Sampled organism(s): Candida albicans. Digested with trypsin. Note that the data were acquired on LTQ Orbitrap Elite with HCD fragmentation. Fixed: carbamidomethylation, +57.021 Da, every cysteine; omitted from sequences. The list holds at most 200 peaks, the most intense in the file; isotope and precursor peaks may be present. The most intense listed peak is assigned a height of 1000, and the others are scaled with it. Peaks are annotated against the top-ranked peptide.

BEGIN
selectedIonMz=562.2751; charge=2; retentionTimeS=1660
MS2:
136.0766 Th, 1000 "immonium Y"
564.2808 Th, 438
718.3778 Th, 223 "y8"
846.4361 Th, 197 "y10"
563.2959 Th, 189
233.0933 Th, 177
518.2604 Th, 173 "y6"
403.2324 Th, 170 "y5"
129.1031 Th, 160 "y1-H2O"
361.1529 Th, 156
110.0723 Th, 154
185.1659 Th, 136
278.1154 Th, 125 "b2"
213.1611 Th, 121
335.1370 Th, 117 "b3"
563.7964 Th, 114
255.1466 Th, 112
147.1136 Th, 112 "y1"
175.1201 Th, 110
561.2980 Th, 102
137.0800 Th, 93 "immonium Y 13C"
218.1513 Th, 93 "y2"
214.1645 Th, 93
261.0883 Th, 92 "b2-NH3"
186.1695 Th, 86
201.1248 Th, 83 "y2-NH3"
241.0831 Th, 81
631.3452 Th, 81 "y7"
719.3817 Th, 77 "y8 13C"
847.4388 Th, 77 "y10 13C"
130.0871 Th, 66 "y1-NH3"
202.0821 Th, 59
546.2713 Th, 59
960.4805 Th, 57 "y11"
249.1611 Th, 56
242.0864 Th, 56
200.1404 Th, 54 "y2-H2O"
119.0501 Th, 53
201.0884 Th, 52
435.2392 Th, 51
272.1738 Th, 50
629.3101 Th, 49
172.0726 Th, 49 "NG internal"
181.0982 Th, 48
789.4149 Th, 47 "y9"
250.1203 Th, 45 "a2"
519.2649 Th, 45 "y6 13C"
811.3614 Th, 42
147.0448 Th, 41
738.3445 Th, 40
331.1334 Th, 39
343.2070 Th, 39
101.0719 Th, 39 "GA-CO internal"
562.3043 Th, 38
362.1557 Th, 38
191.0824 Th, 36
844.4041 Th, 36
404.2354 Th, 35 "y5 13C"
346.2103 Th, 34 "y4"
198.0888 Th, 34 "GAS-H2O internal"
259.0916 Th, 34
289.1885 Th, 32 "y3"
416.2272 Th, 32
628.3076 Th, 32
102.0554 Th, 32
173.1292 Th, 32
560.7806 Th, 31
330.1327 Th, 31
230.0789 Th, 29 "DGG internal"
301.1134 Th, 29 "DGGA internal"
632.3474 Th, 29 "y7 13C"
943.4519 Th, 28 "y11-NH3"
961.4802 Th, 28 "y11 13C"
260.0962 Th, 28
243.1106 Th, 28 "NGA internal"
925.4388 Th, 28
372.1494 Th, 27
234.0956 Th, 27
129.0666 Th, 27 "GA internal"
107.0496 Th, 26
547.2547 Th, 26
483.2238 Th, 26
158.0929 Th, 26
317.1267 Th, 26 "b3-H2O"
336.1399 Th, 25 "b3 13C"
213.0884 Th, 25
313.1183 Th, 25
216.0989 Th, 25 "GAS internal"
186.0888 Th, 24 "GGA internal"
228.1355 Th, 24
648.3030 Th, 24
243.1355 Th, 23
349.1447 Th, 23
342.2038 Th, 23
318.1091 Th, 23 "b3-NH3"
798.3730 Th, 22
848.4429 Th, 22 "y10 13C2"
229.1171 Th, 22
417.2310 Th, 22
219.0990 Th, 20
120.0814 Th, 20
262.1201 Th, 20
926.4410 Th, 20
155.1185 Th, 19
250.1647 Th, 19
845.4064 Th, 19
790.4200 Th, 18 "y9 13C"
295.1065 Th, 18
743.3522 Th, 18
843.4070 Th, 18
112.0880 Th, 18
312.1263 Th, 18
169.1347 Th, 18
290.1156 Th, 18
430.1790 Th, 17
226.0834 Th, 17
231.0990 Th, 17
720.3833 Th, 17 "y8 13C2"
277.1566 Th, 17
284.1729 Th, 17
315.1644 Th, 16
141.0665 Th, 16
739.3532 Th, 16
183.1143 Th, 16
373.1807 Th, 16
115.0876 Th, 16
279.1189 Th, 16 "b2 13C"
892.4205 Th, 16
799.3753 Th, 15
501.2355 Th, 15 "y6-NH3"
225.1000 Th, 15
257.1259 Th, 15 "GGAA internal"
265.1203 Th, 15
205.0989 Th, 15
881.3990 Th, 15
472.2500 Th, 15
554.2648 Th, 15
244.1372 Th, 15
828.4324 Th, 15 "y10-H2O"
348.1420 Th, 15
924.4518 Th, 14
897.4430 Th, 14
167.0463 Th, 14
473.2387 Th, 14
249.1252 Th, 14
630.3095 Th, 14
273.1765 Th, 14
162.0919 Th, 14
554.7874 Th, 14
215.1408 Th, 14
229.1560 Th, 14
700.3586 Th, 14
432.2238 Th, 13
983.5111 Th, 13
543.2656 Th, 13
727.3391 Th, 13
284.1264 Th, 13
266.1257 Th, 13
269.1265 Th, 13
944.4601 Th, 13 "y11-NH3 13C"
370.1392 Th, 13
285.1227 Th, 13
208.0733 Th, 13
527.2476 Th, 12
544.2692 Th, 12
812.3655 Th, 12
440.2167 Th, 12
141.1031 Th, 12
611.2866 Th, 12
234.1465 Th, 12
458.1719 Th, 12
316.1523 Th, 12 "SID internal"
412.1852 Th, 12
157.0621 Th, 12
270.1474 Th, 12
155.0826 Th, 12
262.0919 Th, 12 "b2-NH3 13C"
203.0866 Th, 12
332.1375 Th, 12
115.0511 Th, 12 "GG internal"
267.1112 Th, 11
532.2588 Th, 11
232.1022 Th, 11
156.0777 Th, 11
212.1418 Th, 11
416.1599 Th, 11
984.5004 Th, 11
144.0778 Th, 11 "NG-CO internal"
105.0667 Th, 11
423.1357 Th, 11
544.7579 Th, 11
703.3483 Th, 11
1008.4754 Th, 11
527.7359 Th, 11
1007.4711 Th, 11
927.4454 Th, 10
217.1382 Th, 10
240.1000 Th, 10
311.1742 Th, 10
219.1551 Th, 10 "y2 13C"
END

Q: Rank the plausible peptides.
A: YNGASIDGGAAK (confidence 99%)

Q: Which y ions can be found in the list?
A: y1, y2, y3, y4, y5, y6, y7, y8, y9, y10 and y11.

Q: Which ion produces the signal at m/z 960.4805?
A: m/z 960.4805 is assigned as y11, that is, the last 11 residues (NGASIDGGAAK), charge 1+.